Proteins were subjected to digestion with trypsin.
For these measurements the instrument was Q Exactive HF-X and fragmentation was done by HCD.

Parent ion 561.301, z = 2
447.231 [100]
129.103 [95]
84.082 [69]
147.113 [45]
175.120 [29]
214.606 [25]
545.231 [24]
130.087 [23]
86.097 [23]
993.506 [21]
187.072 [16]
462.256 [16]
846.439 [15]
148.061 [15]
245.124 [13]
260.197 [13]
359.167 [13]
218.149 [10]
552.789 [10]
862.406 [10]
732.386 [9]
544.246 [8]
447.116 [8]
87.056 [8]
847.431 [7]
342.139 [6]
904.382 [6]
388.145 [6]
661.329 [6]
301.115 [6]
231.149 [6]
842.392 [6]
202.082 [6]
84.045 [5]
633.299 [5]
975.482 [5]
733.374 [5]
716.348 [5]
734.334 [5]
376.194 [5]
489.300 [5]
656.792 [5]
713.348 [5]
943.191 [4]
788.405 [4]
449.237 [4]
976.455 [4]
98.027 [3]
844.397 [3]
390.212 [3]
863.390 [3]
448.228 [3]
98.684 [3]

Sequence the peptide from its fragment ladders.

Neutral precursor mass: 1120.587 Da, from m/z 561.301 at charge 2+.

The y ions, taken from the C-terminus, build up from water plus a proton (19.018):
y1 147.113: +128.095 = K
y2 260.197: +113.084 = L/I
y4 489.300: +229.103 = a gap (could be Q + T, in either order)
y6 732.386: +243.086 = a gap (could be D + Q, or E + N, or G + W, in either order)
y7 846.439: +114.053 = N
y8 993.506: +147.067 = F
Step from the final y ion to the whole peptide (MH+): 128.09 = K

For the b series, read from the N-terminus and start from a proton (1.007):
b ion 390.212: +389.205 = a gap (residues unknown)
b ion 633.299: +243.087 = a gap (could be D + Q, or E + N, or G + W, in either order)
b ion 734.334: +101.035 = T
b ion 862.406: +128.072 = Q
b ion 975.482: +113.076 = L/I
How far from the last b ion to MH+ minus water? 128.10 = K

What the steps support is KFN[243.087 Da]TQLK; they leave the rest open. L = Leu or Ile.

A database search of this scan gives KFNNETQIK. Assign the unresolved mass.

NE accounts for the 243.087 gap (calc. 243.086).
The whole peptide comes to 1120.588 Da, against 1120.587 measured.

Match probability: 0.99
Peaks accounted for:
129.103  y1-H2O
84.082  imm. K-NH3
147.113  y1
130.087  y1-NH3
86.097  imm. L/I
993.506  y8
846.439  y7
260.197  y2
359.167  b6-NH3++
552.789  parent-NH3++
862.406  b7
732.386  y6
87.056  imm. N
84.045  imm. E-H2O
633.299  b5
975.482  b8
716.348  b6-H2O
734.334  b6
489.300  y4
976.455  y8-NH3
844.397  b7-H2O
390.212  b3